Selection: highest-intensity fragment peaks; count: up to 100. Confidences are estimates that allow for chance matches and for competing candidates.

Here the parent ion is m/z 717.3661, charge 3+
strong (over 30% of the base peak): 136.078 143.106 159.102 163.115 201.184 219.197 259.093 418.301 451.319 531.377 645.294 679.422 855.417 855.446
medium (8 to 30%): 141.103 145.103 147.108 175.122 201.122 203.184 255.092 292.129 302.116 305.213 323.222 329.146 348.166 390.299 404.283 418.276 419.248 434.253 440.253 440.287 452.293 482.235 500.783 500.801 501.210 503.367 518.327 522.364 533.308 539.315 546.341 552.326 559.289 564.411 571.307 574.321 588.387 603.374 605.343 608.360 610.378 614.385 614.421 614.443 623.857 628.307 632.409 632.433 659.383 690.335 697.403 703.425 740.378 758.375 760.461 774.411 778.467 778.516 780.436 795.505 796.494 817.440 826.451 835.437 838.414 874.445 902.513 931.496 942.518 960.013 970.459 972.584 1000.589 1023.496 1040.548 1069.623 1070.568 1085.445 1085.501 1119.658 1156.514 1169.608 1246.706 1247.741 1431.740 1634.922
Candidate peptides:
1) [+304.2054]-ILTYQAADDPLYSGYR 99%
PTMs: an iTRAQ 8-plex tag on the N-terminus
Calculated monoisotopic mass: 2149.0998 Da
Explained intensity: 25%
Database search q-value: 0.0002
Residues whose order the peaks leave open: Q5-A6, S13-Y15
Labelled peaks: 136.078 imm. Y, 175.122 y1, 305.213 whole tag, 390.299 a1, 418.301 b1, 482.235 y4, 531.377 b2, 614.421 b3-H2O, 632.433 b3, 645.294 y5, 740.378 y6-H2O, 758.375 y6, 795.505 b4, 838.414 y7-NH3, 855.446 y7, 970.459 y8, 1085.501 y9, 1156.514 y10

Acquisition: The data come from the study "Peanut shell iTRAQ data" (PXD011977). The sample is from Arachis hypogaea. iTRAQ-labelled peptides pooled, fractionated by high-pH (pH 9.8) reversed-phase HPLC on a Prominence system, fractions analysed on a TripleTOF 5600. Conditions of this sample: run type: fraction series; material: shell; extract: high-pH reversed-phase peptide fraction; itraq channels: mixed treatment conditions. Proteins were digested with trypsin. MS used: TripleTOF 5600.